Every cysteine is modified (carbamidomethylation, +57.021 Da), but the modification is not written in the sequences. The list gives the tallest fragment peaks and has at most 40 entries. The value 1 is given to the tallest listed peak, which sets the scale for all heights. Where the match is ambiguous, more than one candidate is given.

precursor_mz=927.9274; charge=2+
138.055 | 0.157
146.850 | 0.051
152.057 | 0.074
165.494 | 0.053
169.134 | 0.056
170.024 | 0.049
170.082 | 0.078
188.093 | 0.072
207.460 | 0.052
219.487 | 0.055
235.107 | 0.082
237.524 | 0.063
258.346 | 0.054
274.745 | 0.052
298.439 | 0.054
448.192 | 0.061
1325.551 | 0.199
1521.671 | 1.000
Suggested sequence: YAVPVGGENSAAYCGSPR (tentative)
Observed mass: 1853.840 Da
Assigned peaks:
138.055 | 0.157 <none>
146.850 | 0.051 <none>
152.057 | 0.074 <none>
165.494 | 0.053 <none>
169.134 | 0.056 <none>
170.024 | 0.049 <none>
170.082 | 0.078 <none>
188.093 | 0.072 <none>
207.460 | 0.052 <none>
219.487 | 0.055 <none>
235.107 | 0.082 <b_2>
237.524 | 0.063 <none>
258.346 | 0.054 <none>
274.745 | 0.052 <none>
298.439 | 0.054 <none>
448.192 | 0.061 <none>
1325.551 | 0.199 <y_13>
1521.671 | 1.000 <y_15>

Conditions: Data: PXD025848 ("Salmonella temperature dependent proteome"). The sample originates from Salmonella enterica subsp. enterica serovar Typhimurium str. 14028S. Proteolytic enzyme: trypsin. The peptides were measured on Q Exactive.